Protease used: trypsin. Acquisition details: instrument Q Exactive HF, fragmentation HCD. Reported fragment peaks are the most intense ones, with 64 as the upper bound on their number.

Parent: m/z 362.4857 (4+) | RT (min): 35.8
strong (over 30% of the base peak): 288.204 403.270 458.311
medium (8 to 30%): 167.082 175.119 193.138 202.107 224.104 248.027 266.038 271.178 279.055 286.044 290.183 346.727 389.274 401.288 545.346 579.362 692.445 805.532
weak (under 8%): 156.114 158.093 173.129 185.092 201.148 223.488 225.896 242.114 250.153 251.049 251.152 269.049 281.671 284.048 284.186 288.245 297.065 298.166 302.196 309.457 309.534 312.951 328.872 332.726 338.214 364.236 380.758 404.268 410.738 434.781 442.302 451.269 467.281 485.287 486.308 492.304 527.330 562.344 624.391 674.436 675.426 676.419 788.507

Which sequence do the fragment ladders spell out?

The precursor ion at m/z 362.4857 carries charge 4+, so its neutral mass is 1445.914 Da.

y series | from C-terminus | start H2O + H+ (19.018):
y1 175.119: +156.101 = R
y2 288.204: +113.085 = L/I
y3 401.288: +113.084 = L/I
y4 458.311: +57.023 = G
y5 545.346: +87.035 = S
What remains between the final y ion and the whole peptide (MH+)? 901.57 = an unassigned stretch

b-ion series, N-terminus onward, starting at 1.007 (a proton):
b(n) 442.302: +441.295 = an unassigned stretch
b(n) 579.362: +137.060 = H
b(n) 692.445: +113.083 = L/I
b(n) 805.532: +113.087 = L/I

Given the precursor mass, the b ion at 805.532 and the y ion at 545.346 break bonds that are 97.05 apart: P

The steps fix (441.295 Da)HLLPSGLLR, where a mass stands for residues that they leave open. L is written for L/I.

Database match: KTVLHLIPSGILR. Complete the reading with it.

441.295 = KTVL (calculated 441.295)
The whole peptide comes to 1445.908 Da, against 1445.914 measured.

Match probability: 99%
Ion assignments: y1 = 175.119, y2 = 288.204, y3 = 401.288, y3^2+ = 201.148, y4 = 458.311, y5 = 545.346, y8^2+ = 434.781, b4 = 442.302, b5 = 579.362, b5^2+ = 290.183, b6 = 692.445, b6^2+ = 346.727, b7 = 805.532, b7^2+ = 403.270, y1-NH3 = 158.093, y2-NH3 = 271.178, y5-H2O = 527.330, y6-H2O = 624.391, b5-NH3^2+ = 281.671, b6-H2O = 674.436, b6-NH3 = 675.426, b6-NH3^2+ = 338.214, b7-NH3 = 788.507, b9-H2O^2+ = 486.308, int. PS-H2O = 167.082, int. PS = 185.092, int. PSG-H2O = 224.104, int. PSG = 242.114, int. LH = 251.152, int. LHL = 364.236, int. TVLH = 451.269